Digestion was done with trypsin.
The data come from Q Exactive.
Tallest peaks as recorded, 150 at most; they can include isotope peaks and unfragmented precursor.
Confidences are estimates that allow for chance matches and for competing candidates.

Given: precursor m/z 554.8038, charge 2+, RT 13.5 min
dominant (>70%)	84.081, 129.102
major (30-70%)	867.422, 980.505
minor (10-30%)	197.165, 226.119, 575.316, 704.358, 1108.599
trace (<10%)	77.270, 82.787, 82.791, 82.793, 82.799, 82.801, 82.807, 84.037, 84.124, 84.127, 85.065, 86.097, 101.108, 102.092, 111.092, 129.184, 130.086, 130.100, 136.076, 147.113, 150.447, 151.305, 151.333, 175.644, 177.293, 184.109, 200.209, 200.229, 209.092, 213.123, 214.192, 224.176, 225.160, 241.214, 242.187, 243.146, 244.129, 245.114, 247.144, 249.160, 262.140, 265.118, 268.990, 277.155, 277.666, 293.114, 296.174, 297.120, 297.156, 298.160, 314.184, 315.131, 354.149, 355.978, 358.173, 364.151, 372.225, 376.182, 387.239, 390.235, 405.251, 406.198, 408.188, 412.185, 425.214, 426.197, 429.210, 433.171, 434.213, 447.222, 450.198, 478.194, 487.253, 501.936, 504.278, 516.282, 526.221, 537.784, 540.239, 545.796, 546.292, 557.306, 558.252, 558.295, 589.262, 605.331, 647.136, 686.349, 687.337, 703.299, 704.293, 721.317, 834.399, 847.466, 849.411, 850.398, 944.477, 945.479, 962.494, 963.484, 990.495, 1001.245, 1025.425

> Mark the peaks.
* 84.08 = Imm-K-NH3
* 86.10 = Imm-L/I
* 101.11 = a1
* 129.10 = y1-H2O
* 130.09 = y1-NH3
* 136.08 = Imm-Y
* 147.11 = y1
* 214.19 = a2
* 224.18 = b2-H2O
* 225.16 = b2-NH3
* 242.19 = b2
* 243.15 = internal-NK
* 244.13 = y2-H2O
* 245.11 = y2-NH3
* 249.16 = internal-LY-CO
* 262.14 = y2
* 265.12 = internal-YE-CO
* 277.16 = internal-LY
* 293.11 = internal-YE
* 297.12 = internal-EAN-H2O
* 314.18 = internal-ANK
* 315.13 = internal-EAN
* 358.17 = internal-NKD
* 364.15 = internal-YEA
* 372.23 = y3-H2O
* 387.24 = b3-H2O
* 390.24 = y3
* 405.25 = b3
* 406.20 = internal-LYE
* 425.21 = y7-H2O 2+
* 429.21 = internal-ANKD
* 434.21 = y7 2+
* 478.19 = internal-YEAN
* 487.25 = y4-NH3
* 504.28 = y4
* 516.28 = b4-H2O
* 545.80 = p-H2O 2+
* 546.29 = p-NH3 2+
* 557.31 = y5-H2O
* 558.30 = y5-NH3
* 575.32 = y5
* 605.33 = b5
* 686.35 = y6-H2O
* 687.34 = y6-NH3
* 704.36 = y6
* 847.47 = b7
* 849.41 = y7-H2O
* 850.40 = y7-NH3
* 867.42 = y7
* 944.48 = b8-H2O
* 945.48 = b8-H2O isotope
* 962.49 = b8
* 963.48 = y8-NH3
* 980.51 = y8
* 1108.60 = p

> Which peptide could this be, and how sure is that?
KLYEANKDK
Chance of being right: 99%